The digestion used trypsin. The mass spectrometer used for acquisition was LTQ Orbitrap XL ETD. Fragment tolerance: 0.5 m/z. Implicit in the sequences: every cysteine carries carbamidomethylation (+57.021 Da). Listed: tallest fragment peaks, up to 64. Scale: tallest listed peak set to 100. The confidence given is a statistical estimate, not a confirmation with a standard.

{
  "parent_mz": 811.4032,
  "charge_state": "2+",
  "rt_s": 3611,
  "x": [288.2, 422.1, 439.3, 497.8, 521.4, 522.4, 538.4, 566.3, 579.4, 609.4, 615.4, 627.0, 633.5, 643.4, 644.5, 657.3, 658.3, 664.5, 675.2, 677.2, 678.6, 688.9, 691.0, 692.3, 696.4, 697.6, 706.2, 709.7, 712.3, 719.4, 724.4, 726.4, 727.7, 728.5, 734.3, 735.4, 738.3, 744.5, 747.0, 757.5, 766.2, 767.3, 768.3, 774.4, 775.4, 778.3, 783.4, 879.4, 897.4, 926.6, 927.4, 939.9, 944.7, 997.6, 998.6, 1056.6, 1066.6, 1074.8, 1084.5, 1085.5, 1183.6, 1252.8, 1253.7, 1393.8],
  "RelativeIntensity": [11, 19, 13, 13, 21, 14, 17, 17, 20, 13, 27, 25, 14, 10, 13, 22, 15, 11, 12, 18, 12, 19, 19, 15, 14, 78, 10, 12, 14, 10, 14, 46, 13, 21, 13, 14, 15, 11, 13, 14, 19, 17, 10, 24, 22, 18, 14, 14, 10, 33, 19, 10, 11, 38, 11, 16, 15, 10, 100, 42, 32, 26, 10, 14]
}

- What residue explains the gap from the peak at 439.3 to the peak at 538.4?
  The match is valine (V): gap 99.1, residue mass 99.1.

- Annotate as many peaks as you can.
  y2 at 288.2 | y4 at 566.3 | y5 at 726.4 | y7 at 926.6 | y8 at 997.6 | y9 at 1084.5 | y10 at 1183.6 | y12 at 1393.8 | y12 2+ at 697.6 | b4 at 439.3 | b5 at 538.4 | b7 at 696.4 | b10 at 1056.6 | y9-H2O at 1066.6 | b5-NH3 at 521.4 | b9-NH3 at 879.4 | y7 isotope at 927.4 | y8 isotope at 998.6 | y9 isotope at 1085.5

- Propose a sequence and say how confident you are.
  1) NNPLVSALSCYDLR: 95%

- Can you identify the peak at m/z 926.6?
  The annotation at m/z 926.6 is y7, which stands for the last 7 residues (LSCYDLR), charge 1+.

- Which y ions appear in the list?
  y2, y4, y5, y7, y8, y9, y10 and y12.